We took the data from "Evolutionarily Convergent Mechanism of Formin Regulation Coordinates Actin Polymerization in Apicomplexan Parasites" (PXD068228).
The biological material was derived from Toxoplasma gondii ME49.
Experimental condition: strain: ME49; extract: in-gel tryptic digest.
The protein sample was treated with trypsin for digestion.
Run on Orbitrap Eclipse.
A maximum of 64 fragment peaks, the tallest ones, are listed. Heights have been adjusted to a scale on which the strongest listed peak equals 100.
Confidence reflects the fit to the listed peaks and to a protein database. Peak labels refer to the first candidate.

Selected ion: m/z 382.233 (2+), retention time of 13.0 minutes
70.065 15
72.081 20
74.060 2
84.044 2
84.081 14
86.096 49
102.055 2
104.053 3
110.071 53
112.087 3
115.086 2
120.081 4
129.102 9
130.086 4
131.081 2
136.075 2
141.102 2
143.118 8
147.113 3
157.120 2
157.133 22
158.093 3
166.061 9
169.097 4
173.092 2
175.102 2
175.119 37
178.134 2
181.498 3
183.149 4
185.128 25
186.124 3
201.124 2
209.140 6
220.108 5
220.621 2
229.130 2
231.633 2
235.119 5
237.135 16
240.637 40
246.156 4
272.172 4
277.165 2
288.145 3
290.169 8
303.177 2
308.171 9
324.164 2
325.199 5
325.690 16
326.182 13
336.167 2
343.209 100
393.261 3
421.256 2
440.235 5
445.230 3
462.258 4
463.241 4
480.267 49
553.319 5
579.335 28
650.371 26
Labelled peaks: y1 +R (175.119) | y2 +A (246.156) | y3 +P (343.209) | y4 +H (480.267) | y4++ (240.637) | y5 +V (579.335) | y5++ (290.169) | y6 +A (650.371) | y6++ (325.690) | b2 +LA (185.128) | b4 +VH (421.256) | y1-NH3 (158.093) | y2-NH3 (229.130) | y3-H2O (325.199) | y3-NH3 (326.182) | y4-H2O (462.258) | y4-NH3 (463.241) | a2 (157.133) | a4 (393.261) | PA-CO internal (141.102) | PA internal (169.097) | VH-CO internal (209.140) | HP internal (235.119) | VH internal (237.135) | AVH internal (308.171) | Imm-P (70.065) | Imm-V (72.081) | Imm-L/I (86.096) | Imm-H (110.071) | Imm-R-NH3 (112.087)
Likeliest peptide: LAVHPAR
Assignment confidence: 99%
Modified residues: none | Formula: C34H58N12O8 | Monoisotopic mass: 762.4501 Da | Cleavages seen: 6 of 6 | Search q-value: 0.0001 | Species: Toxoplasma gondii | Observed mass: 762.451 Da | Stretches of unproven order: none